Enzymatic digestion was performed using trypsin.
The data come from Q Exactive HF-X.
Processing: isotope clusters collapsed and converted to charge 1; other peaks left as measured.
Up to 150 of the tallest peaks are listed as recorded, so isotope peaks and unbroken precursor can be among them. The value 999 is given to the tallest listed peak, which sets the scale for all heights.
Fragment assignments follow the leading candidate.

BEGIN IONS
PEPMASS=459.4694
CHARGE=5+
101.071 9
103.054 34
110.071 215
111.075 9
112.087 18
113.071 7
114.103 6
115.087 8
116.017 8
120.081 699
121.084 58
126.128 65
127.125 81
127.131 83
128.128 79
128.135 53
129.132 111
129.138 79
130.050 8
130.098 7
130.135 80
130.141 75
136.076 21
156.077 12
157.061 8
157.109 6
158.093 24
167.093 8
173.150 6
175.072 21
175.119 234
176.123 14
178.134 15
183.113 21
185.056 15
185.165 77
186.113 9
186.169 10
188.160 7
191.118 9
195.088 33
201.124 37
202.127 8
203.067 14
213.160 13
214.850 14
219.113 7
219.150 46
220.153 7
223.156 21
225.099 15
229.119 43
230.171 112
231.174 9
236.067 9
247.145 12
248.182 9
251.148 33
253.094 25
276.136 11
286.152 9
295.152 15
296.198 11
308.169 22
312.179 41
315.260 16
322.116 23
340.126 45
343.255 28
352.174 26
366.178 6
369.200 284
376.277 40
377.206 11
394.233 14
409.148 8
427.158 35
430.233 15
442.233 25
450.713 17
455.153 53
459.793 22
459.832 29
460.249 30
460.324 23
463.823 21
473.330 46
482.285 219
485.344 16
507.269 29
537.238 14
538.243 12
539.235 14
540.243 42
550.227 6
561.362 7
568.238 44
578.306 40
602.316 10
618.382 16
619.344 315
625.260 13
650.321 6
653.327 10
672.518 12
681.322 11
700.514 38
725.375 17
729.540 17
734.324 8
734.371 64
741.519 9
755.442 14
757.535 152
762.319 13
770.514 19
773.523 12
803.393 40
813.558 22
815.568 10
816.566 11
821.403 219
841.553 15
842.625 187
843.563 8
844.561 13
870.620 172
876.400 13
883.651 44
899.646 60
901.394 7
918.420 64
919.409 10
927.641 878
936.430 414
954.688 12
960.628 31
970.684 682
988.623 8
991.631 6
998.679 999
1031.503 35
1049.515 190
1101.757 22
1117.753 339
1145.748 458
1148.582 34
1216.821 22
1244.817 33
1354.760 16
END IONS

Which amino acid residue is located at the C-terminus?
R = arginine.

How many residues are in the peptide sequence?
17 residues in total.

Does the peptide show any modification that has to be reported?
Yes, specifically a TMT 6/10/11-plex tag on the N-terminus and a TMT 6/10/11-plex tag on K2.

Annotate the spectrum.
imm. H = 110.071, imm. H isotope = 111.075, imm. R-NH3 = 112.087, imm. F = 120.081, imm. F isotope = 121.084, tag reporter = 126.128, tag reporter = 127.125, tag reporter = 127.131, tag reporter = 128.128, tag reporter = 128.135, tag reporter = 129.132, tag reporter = 129.138, tag reporter = 130.135, tag reporter = 130.141, y1-H2O = 157.109, y1-NH3 = 158.093, int(GH-CO) = 167.093, int(DS-CO) = 175.072, y1 = 175.119, y1 isotope = 176.123, int(DS-H2O) = 185.056, int(VI-CO) = 185.165, int(VI-CO) isotope = 186.169, int(AF-CO) = 191.118, int(GH) = 195.088, int(ID-CO) = 201.124, int(ID-CO) isotope = 202.127, int(DS) = 203.067, int(VI) = 213.160, int(AF) = 219.113, int(FV-CO) = 219.150, int(FV-CO) isotope = 220.153, int(DH-CO) = 225.099, int(ID) = 229.119, tag ion = 230.171, tag ion isotope = 231.174, int(FV) = 247.145, int(DH) = 253.094, int(GAF) = 276.136, y2-NH3 = 295.152, y2 = 312.179, a1 = 315.260, int(SDH-H2O) = 322.116, int(SDH) = 340.126, b1 = 343.255, y3-NH3 = 352.174, int(DHL) = 366.178, y3 = 369.200, int(DSDH) = 455.153, y4 = 482.285, y5-NH3 = 602.316, y5 = 619.344, a2 = 672.518, b2 = 700.514, a3 = 729.540, y6 = 734.371, b3 = 757.535, y7-H2O = 803.393, y7 = 821.403, a4 = 842.625, b4 = 870.620, a5 = 899.646, y8-H2O = 918.420, y8-NH3 = 919.409, b5 = 927.641, y8 = 936.430, a6 = 970.684, b6 = 998.679, y9-H2O = 1031.503, y9 = 1049.515, a7 = 1117.753, b7 = 1145.748, y10 = 1148.582, a8 = 1216.821, b8 = 1244.817

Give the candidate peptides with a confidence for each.
1. [TMT6plex]-LK[TMT6plex]GLGAFVIDSDHLGHR | 0.99

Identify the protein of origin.
Bifunctional coenzyme A synthase (COASY, Q13057), residues 378 to 394.

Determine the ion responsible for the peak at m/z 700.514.
The ion b2 accounts for m/z 700.514: the first 2 residues (LK), charge 1+.